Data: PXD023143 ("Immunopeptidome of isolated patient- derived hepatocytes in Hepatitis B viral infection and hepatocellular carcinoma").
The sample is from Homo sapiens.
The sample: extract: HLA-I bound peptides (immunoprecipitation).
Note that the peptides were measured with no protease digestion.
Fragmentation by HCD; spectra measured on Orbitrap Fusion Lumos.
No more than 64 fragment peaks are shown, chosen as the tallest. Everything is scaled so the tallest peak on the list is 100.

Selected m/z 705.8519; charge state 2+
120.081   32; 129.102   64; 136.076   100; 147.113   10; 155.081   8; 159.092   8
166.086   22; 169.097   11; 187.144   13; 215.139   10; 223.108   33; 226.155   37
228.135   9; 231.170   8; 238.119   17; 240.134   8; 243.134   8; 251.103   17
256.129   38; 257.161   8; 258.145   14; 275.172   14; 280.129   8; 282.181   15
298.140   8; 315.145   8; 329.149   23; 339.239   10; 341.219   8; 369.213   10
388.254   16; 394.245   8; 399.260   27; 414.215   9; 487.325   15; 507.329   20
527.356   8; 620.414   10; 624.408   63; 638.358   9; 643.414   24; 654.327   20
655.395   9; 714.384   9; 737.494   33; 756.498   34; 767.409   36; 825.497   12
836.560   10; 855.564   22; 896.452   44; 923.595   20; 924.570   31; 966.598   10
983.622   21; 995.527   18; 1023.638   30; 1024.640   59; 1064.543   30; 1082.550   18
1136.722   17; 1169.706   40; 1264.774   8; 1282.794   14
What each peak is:
* 120.081 = imm F
* 136.076 = imm Y
* 166.086 = y1
* 240.134 = b2-NH3
* 257.161 = b2
* 329.149 = y2
* 654.327 = b5
* 767.409 = b6
* 896.452 = b7
* 995.527 = b8
* 1064.543 = b9-H2O
* 1082.550 = b9
Ranked matches:
1) KQYYALEVSYF [secure]
Modifications: none | Calculated mass: 1409.6867 Da | Matched intensity: 27% | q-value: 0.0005 | Protein: COP9 signalosome complex subunit 5 (COPS5, Q92905) | Measured neutral mass: 1409.689 Da | Stretches of unproven order: K1-Q2, Y3-A5